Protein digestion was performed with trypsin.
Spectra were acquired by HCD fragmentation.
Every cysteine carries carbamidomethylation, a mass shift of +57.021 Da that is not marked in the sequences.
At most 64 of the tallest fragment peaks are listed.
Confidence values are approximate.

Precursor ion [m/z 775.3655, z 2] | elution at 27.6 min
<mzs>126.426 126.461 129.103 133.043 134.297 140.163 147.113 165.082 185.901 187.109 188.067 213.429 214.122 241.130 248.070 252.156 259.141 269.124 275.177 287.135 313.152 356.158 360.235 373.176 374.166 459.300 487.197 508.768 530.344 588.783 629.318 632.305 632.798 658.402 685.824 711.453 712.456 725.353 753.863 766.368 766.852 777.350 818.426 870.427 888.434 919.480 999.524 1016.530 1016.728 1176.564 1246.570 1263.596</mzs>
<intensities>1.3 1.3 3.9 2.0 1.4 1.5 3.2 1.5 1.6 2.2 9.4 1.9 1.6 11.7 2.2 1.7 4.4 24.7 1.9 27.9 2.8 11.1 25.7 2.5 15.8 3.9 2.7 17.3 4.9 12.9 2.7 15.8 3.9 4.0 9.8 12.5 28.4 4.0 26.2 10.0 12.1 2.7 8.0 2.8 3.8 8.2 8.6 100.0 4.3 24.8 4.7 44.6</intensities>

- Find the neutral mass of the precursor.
  The neutral mass is 1548.716 Da, from (m/z − 1.00728) × 2.

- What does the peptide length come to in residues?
  Peptide length = 14 residues.

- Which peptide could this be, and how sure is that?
  (+43.01)-GSVSCPTCQAVGRK
Confidence in the match: 99%
Other contenders: -

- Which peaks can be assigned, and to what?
  129.103 = y1-H2O; 133.043 = C(cam) immonium; 147.113 = y1; 187.109 = internal SV; 188.067 = b2; 248.070 = internal SC; 259.141 = a3; 269.124 = b3-H2O; 287.135 = b3; 356.158 = b4-H2O; 360.235 = y3; 374.166 = b4; 459.300 = y4; 487.197 = internal PTCQ; 508.768 = y9^2+; 530.344 = y5; 588.783 = y10^2+; 632.305 = y11^2+; 658.402 = y6; 725.353 = y13^2+; 766.368 = parent-H2O^2+; 766.852 = parent-NH3^2+; 818.426 = y7; 919.480 = y8; 1016.530 = y9; 1176.564 = y10; 1246.570 = y11-NH3; 1263.596 = y11